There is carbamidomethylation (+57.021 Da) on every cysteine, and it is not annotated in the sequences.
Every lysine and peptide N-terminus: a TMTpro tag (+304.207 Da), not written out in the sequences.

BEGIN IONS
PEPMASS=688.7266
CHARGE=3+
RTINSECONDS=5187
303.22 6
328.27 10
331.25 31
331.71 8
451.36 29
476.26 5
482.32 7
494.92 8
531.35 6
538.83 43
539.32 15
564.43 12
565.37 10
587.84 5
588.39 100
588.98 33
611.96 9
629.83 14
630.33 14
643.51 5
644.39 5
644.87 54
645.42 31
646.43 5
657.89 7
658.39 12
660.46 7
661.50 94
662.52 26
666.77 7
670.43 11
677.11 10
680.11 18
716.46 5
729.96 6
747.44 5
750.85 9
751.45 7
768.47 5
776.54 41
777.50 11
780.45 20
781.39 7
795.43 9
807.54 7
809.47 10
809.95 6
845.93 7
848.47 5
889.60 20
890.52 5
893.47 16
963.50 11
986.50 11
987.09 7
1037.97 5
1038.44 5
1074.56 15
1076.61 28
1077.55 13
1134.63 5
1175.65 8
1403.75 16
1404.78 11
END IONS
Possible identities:
  DVTRIERIGAHSHIR (medium)
Peak labels:
| m/z | ion |
|---|---|
| 1175.65 | y10 |
| 776.54 | b4 |
| 889.60 | b5 |
| 587.84 | b7(2+) |
| 644.87 | y11(2+) or b8(2+) |

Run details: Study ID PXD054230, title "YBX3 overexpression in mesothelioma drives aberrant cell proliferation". Derived from Homo sapiens. The study examines changes in RNA-binding proteins in malignant pleural mesothelioma using orthogonal organic phase separation (OOPS). Interfaces (RNA-bound proteins) and inputs (total proteome) of three patient-derived mesothelioma cell lines and healthy primary control cells grown under standard conditions were TMT-multiplexed and analysed, with each deposited result covering all cell lines. The sample: material: cultured cells; mixed conditions: mesothelioma patient-derived cell lines 7T, 8T, 13T and healthy primary control cells. Digested with trypsin. Instrument: Orbitrap Fusion Lumos; fragmentation: CID. The fragment scans are low resolution (about ±0.5 m/z).